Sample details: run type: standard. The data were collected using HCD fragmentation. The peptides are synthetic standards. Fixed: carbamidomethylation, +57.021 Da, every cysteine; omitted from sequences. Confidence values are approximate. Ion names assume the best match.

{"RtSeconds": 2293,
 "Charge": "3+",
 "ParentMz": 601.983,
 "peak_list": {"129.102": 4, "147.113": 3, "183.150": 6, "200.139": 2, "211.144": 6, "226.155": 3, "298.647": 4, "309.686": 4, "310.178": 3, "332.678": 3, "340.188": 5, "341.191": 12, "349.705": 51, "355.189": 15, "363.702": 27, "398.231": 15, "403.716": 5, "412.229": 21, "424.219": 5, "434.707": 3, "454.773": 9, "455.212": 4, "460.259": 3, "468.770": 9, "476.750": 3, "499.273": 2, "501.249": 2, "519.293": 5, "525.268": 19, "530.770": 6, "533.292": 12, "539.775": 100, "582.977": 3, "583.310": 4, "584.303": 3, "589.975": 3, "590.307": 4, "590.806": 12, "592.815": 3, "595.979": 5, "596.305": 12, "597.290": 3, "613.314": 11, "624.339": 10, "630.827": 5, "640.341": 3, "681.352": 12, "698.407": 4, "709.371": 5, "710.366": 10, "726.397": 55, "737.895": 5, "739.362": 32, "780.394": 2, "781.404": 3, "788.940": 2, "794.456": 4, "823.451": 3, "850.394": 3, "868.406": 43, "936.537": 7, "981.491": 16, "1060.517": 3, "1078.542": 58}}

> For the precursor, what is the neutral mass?
Taking the proton mass 1.00728 off the m/z and then multiplying by 3 gives 1802.927 Da.

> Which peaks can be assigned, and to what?
539.78 y9++ | 1078.54 y9 | 726.40 b6 | 868.41 y7 | 739.36 y6 | 363.70 b6++ | 412.23 b7++ | 525.27 y4 | 981.49 y8 | 355.19 b6-NH3++ | 590.81 b10++ | 533.29 b9++ | 613.31 b5 | 624.34 y5 | 468.77 b8++ | 936.54 b8 | 530.77 y9-H2O++ | 211.14 int(IP) | 183.15 int(IP-CO) | 595.98 precursor-H2O+++ | 709.37 b6-NH3 | 340.19 int(PLE) | 403.72 b7-NH3++ | 424.22 y3 | 698.41 a6 | 129.10 y1-H2O | 298.65 b5-NH3++ | 455.21 int(PLED) | 823.45 b7 | 850.39 y7-H2O | 640.34 b11++ | 226.16 b2 | 310.18 y2 | 460.26 b8-NH3++ | 147.11 y1 | 434.71 y7++ | 499.27 b4 | 501.25 int(LCNI)

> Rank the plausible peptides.
PKLCNIPLEDVTNYK (99%)

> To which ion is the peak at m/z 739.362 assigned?
The peak at m/z 739.362 belongs to y6, i.e. the last 6 residues (DVTNYK), charge 1+.

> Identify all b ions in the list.
b2, b4, b5, b6, b7, b8, b9, b10 and b11.

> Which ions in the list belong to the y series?
y1, y2, y3, y4, y5, y6, y7, y8 and y9.

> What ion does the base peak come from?
For m/z 539.775, the assignment is y9++: the last 9 residues (PLEDVTNYK), charge 2+.